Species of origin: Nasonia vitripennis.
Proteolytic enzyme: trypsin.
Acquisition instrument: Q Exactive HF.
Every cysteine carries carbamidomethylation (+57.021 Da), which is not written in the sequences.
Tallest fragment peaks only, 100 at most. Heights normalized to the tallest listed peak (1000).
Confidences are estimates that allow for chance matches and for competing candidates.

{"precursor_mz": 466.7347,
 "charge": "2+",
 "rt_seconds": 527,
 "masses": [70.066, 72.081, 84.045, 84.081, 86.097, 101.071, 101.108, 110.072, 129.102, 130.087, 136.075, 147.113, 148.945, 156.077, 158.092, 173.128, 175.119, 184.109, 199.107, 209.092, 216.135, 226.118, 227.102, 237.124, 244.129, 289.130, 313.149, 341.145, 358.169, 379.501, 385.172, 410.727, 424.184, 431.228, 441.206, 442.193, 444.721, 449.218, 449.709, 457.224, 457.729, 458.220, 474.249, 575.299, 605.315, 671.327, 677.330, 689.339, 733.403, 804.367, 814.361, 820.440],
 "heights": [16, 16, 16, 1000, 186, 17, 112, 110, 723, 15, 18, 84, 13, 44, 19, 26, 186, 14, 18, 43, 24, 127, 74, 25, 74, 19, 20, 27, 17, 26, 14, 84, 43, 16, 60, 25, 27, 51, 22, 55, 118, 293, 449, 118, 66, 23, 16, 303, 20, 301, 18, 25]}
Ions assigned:
175.12,y1 +R
474.25,y4 +PAM
575.30,y5 +T
689.34,y6 +N
804.37,y7 +D
244.13,b2 +KD
358.17,b3 +N
158.09,y1-NH3
289.13,y2-NH3
457.22,y4-NH3
671.33,y6-H2O
226.12,b2-H2O
227.10,b2-NH3
341.15,b3-NH3
441.21,b4-H2O
442.19,b4-NH3
101.11,a1
216.14,a2
457.73,parent-H2O++
458.22,parent-NH3++
199.11,internal TP
313.15,internal NTP
70.07,immonium P
84.08,immonium K-NH3
Candidates, best first:
- KDNTPAMR - 99%
PTMs: none; Formula: C37H65N13O13S; Monoisotopic mass: 931.4546 Da; Cleavages seen: 5 of 7; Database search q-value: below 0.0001; Taxon: Nasonia vitripennis